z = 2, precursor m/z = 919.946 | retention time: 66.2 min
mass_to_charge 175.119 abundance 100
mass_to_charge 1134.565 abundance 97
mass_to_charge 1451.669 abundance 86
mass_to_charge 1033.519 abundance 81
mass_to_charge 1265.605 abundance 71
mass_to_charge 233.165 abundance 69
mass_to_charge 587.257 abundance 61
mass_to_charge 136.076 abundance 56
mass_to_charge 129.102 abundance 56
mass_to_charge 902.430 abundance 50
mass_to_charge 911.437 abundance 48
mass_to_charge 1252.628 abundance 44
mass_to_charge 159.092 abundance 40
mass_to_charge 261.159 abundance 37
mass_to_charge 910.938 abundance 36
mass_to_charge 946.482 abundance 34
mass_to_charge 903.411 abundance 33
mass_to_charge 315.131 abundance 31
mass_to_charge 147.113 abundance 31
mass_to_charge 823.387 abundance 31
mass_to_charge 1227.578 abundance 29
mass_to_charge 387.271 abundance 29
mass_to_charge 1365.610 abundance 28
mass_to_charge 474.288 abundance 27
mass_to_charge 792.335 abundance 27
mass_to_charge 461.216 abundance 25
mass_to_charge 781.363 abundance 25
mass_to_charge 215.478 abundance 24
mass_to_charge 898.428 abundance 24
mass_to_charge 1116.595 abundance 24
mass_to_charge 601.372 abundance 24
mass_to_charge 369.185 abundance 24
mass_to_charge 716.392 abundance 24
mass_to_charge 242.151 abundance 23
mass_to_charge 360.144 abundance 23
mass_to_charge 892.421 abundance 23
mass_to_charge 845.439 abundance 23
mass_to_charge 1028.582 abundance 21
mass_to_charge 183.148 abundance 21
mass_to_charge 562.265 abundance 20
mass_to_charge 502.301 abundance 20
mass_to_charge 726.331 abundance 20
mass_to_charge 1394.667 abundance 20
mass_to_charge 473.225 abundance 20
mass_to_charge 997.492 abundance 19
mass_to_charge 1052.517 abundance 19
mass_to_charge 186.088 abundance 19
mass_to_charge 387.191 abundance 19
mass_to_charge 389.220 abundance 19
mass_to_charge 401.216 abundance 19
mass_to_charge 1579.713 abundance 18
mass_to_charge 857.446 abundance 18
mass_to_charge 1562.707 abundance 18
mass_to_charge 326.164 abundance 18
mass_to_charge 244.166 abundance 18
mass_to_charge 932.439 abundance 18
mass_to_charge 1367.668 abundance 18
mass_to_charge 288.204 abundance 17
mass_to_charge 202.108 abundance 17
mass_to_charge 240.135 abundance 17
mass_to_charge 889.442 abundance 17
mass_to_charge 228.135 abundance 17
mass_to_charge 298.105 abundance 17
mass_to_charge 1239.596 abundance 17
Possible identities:
#1 WREDSLYSQAEWLR (confidence 99%)
Molecular formula: C83H119N23O25; Calculated monoisotopic mass: 1837.8747 Da; Share of listed intensity explained: 27%; Backbone bonds with an ion: 7 of 13; Source protein: Aminotransferase class I/classII large domain-containing protein (Esi_0027_0091, D7FUE4); Location: 208-221
Ion assignments: y1+ +R 175.12; y2+ +L 288.20; y3+ +W 474.29; y7+ 889.44; y8+ +Y 1052.52; y10+ +SL 1252.63; y11+ +D 1367.67; b4+ 587.26; b11+ 1365.61; b2-NH3+ 326.16; b7-H2O+ 932.44; precursor-H2O++ 910.94; precursor-NH3++ 911.44; imm(Y) 136.08; imm(W) 159.09

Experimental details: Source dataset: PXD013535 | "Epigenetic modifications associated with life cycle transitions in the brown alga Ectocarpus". Origin (species): Ectocarpus siliculosus. Sample details: strain: Ec32; material: histones from isolated nuclei; extract: acid-extracted histones, SDS-PAGE gel band, protease digest. Enzyme used for proteolysis: trypsin. The fragmentation method was HCD, and the measurements were made on Q Exactive HF-X.